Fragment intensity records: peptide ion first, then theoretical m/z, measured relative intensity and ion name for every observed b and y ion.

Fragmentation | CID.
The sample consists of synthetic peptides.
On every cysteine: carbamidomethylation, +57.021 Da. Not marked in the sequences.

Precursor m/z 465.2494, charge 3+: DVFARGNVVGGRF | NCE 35
[166.086 1] "y(1)"
[190.108 1] "y(3)++"
[215.103 15] "b(2)"
[218.619 1] "y(4)++"
[268.153 10] "y(5)++"
[295.158 1] "b(5)++"
[317.687 2] "y(6)++"
[322.187 1] "y(2)"
[362.171 3] "b(3)"
[379.209 3] "y(3)"
[380.690 2] "b(7)++"
[403.219 1] "y(8)++"
[430.225 23] "b(8)++"
[433.208 1] "b(4)"
[436.230 41] "y(4)"
[479.759 30] "b(9)++"
[481.270 3] "y(9)++"
[508.270 2] "b(10)++"
[516.789 12] "y(10)++"
[535.299 19] "y(5)"
[589.309 1] "b(5)"
[590.323 100] "y(11)++"
[614.831 1] "b(12)++"
[634.367 1] "y(6)"
[646.331 1] "b(6)"
[748.410 1] "y(7)"
[760.374 2] "b(7)"
[805.432 1] "y(8)"
[859.442 11] "b(8)"
[958.510 1] "b(9)"

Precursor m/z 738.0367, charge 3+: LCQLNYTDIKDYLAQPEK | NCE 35
[251.137 1] "y(4)++"
[274.122 9] "b(2)"
[276.155 1] "y(2)"
[286.656 1] "y(5)++"
[343.198 1] "y(6)++"
[373.208 8] "y(3)"
[402.181 4] "b(3)"
[482.243 1] "y(8)++"
[501.267 2] "y(4)"
[515.265 3] "b(4)"
[546.290 5] "y(9)++"
[572.304 8] "y(5)"
[602.832 8] "y(10)++"
[625.316 3] "b(10)++"
[629.308 3] "b(5)"
[682.829 4] "b(11)++"
[685.388 6] "y(6)"
[710.870 13] "y(12)++"
[764.361 3] "b(12)++"
[792.371 11] "b(6)"
[792.401 11] "y(13)++"
[848.451 6] "y(7)"
[849.423 28] "y(14)++"
[856.422 1] "b(14)++"
[893.419 1] "b(7)"
[905.965 19] "y(15)++"
[920.451 5] "b(15)++"
[963.478 10] "y(8)"
[969.994 100] "y(16)++"
[1008.445 6] "b(8)"
[1033.499 2] "b(17)++"
[1050.009 12] "y(17)++"
[1091.573 2] "y(9)"
[1121.530 3] "b(9)"
[1204.657 1] "y(10)"
[1249.625 1] "b(10)"
[1319.684 1] "y(11)"
[1364.651 1] "b(11)"
[1420.732 1] "y(12)"
[1527.715 1] "b(12)"
[1583.795 1] "y(13)"
[1640.799 1] "b(13)"
[1711.836 1] "b(14)"
[1839.895 1] "b(15)"

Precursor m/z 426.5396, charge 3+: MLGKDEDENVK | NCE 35
[147.113 1] "y(1)"
[245.132 6] "b(2)"
[245.137 6] "y(4)++"
[246.181 1] "y(2)"
[273.141 1] "b(5)++"
[302.650 1] "y(5)++"
[337.663 1] "b(6)++"
[360.224 1] "y(3)"
[367.172 1] "y(6)++"
[395.176 1] "b(7)++"
[424.685 1] "y(7)++"
[430.248 1] "b(4)"
[459.697 1] "b(8)++"
[488.733 1] "y(8)++"
[489.267 3] "y(4)"
[516.719 1] "b(9)++"
[517.243 100] "y(9)++"
[545.275 1] "b(5)"
[566.253 1] "b(10)++"
[604.294 1] "y(5)"
[674.318 1] "b(6)"
[733.336 1] "y(6)"
[789.345 1] "b(7)"
[848.363 1] "y(7)"
[918.387 1] "b(8)"
[976.458 1] "y(8)"
[1032.430 1] "b(9)"
[1033.480 1] "y(9)"

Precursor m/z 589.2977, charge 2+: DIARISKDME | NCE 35
[229.118 12] "b(2)"
[279.101 12] "y(2)"
[285.174 1] "b(5)++"
[300.155 4] "b(3)"
[305.131 1] "y(5)++"
[392.737 6] "b(7)++"
[394.128 6] "y(3)"
[450.251 38] "b(8)++"
[456.257 16] "b(4)"
[475.242 31] "y(8)++"
[515.771 100] "b(9)++"
[522.223 18] "y(4)"
[531.784 78] "y(9)++"
[569.341 29] "b(5)"
[609.255 17] "y(5)"
[656.373 27] "b(6)"
[722.339 6] "y(6)"
[784.468 50] "b(7)"
[878.440 3] "y(7)"
[899.495 49] "b(8)"
[949.477 20] "y(8)"
[1030.535 30] "b(9)"
[1062.561 1] "y(9)"

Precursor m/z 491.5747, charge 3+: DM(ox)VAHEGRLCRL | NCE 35
[263.070 25] "b(2)"
[281.163 1] "y(4)++"
[288.203 1] "y(2)"
[350.142 1] "b(6)++"
[359.213 1] "y(5)++"
[362.138 12] "b(3)"
[378.653 1] "b(7)++"
[387.724 37] "y(6)++"
[433.175 16] "b(4)"
[448.234 17] "y(3)"
[452.245 16] "y(7)++"
[456.703 5] "b(8)++"
[513.245 1] "b(9)++"
[520.775 45] "y(8)++"
[556.293 98] "y(9)++"
[561.318 6] "y(4)"
[570.234 3] "b(5)"
[593.261 1] "b(10)++"
[605.827 100] "y(10)++"
[671.311 11] "b(11)++"
[679.345 2] "y(11)++"
[699.277 9] "b(6)"
[717.419 1] "y(5)"
[756.298 1] "b(7)"
[774.440 1] "y(6)"
[903.483 1] "y(7)"
[1025.483 1] "b(9)"